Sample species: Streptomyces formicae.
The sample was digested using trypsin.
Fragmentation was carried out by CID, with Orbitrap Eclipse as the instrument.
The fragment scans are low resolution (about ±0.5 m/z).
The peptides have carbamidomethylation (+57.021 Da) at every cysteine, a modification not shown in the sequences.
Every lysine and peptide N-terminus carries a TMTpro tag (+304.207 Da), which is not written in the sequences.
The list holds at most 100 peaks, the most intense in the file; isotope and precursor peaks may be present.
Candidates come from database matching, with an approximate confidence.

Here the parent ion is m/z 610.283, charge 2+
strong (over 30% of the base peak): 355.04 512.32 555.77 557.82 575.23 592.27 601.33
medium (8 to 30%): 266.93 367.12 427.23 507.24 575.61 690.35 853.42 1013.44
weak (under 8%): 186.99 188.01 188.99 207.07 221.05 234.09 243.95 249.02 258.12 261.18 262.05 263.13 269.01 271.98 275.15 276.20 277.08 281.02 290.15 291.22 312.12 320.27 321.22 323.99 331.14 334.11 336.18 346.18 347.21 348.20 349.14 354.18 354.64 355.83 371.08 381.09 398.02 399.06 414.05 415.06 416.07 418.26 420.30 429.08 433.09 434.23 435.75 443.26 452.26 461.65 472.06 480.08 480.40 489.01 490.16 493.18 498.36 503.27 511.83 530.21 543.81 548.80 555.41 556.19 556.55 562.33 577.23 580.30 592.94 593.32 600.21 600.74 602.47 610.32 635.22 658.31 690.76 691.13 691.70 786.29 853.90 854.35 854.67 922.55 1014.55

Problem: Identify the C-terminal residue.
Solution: Serine (S).

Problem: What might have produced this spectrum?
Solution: EQQYCTS, 0.99

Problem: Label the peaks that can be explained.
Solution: 207.07 is y2; 367.12 is y3; 530.21 is y4; 786.29 is y6; 562.33 is b2; 690.35 is b3; 853.42 is b4; 1013.44 is b5; 601.33 is precursor-H2O^2; 1014.55 is b5 13C

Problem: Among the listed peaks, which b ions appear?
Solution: b2, b3, b4 and b5.